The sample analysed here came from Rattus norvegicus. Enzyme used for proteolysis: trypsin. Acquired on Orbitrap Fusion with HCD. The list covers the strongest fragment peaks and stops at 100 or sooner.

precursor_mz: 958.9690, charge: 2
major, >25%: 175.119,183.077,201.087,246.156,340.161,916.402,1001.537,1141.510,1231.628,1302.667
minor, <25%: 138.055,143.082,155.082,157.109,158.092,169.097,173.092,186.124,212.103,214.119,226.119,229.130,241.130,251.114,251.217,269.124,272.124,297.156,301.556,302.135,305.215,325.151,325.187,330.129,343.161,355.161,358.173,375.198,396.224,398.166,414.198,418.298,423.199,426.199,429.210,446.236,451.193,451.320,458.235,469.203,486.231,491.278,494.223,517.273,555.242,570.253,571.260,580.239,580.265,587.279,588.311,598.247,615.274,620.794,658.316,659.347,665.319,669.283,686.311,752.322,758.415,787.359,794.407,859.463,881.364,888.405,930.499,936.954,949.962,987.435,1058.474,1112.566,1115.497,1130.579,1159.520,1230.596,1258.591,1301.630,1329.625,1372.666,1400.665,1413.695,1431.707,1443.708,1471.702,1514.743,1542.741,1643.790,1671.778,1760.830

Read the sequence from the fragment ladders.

The precursor ion (m/z 958.9690, charge 2+) has a neutral mass of 1915.923 Da.

y series (read from the C-terminus; start 19.018, water plus a proton):
y1 175.119: +156.101 = R
y2 246.156: +71.037 = A
y3 375.198: +129.042 = E
y4 446.236: +71.038 = A
y5 517.273: +71.037 = A
y6 588.311: +71.038 = A
y7 659.347: +71.036 = A
y8 758.415: +99.068 = V
y9 859.463: +101.048 = T
y10 930.499: +71.036 = A
y11 1001.537: +71.038 = A
y12 1130.579: +129.042 = E
y13 1231.628: +101.049 = T
y14 1302.667: +71.039 = A
y15 1431.707: +129.040 = E
The whole peptide (MH+) lies 485.22 above the last y ion, matching a gap (residues unknown)

Take a proton (1.007) as the start and read the b series from the N-terminus:
b2 201.087: +200.080 = a gap, perhaps A + E
b3 330.129: +129.042 = E
b4 486.231: +156.102 = R
b5 615.274: +129.043 = E
b6 686.311: +71.037 = A
b7 787.359: +101.048 = T
b8 916.402: +129.043 = E
b9 987.435: +71.033 = A
b10 1058.474: +71.039 = A
b11 1159.520: +101.046 = T
b12 1258.591: +99.071 = V
b13 1329.625: +71.034 = A
b14 1400.665: +71.040 = A
b15 1471.702: +71.037 = A
b16 1542.741: +71.039 = A
b17 1671.778: +129.037 = E
Last b ion to MH+ minus water: 227.14 = a gap, perhaps A + R, or L/I + N, or Q + V

Reading, N- to C-terminus: {200.080}EREATEAATVAAAAEAR (unresolved stretches are given as masses).

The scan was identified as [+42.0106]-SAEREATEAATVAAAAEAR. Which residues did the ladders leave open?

- [+42.0106]-SA: calculated 200.080, observed 200.080
The whole peptide comes to 1915.924 Da, against 1915.923 measured.

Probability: 99%
Fragment annotation: 246.156 [y2]; 175.119 [y1]; 1001.537 [y11]; 201.087 [b2]; 916.402 [b8]; 1231.628 [y13]; 1141.510 [b11-H2O]; 1302.667 [y14]; 183.077 [b2-H2O]; 598.247 [b5-NH3]; 859.463 [y9]; 1431.707 [y15]; 794.407 [y16++]; 659.347 [y7]; 1643.790 [a17]; 486.231 [b4]; 229.130 [y2-NH3]; 158.092 [y1-NH3]; 930.499 [y10]; 587.279 [a5]; 1671.778 [b17]; 1159.520 [b11]; 1130.579 [y12]; 469.203 [b4-NH3]; 620.794 [b12-H2O++]; 669.283 [b6-NH3]; 758.415 [y8]; 330.129 [b3]; 1058.474 [b10]; 987.435 [b9]; 1329.625 [b13]; 446.236 [y4]; 517.273 [y5]; 615.274 [b5]; 571.260 [b11-H2O++]; 272.124 [int(EAA)]; 1301.630 [a13]; 787.359 [b7]; 1230.596 [a12]; 173.092 [a2]; 143.082 [int(AA)]; 1471.702 [b15]; 665.319 [b13++]; 1413.695 [y15-H2O]; 588.311 [y6]; 888.405 [a8]; 580.265 [b11++]; 214.119 [int(AAA)]; 343.161 [int(AAAE)]; 1514.743 [a16]; 1372.666 [a14]; 1258.591 [b12]; 658.316 [a6]; 686.311 [b6]; 1542.741 [b16]; 949.962 [precursor-H2O++]; 1443.708 [a15]; 429.210 [y4-NH3]; 1400.665 [b14]; 458.235 [a4]; 375.198 [y3]; 494.223 [b9++]; 358.173 [y3-NH3]; 302.135 [a3]; 1112.566 [y12-H2O]; 157.109 [y1-H2O]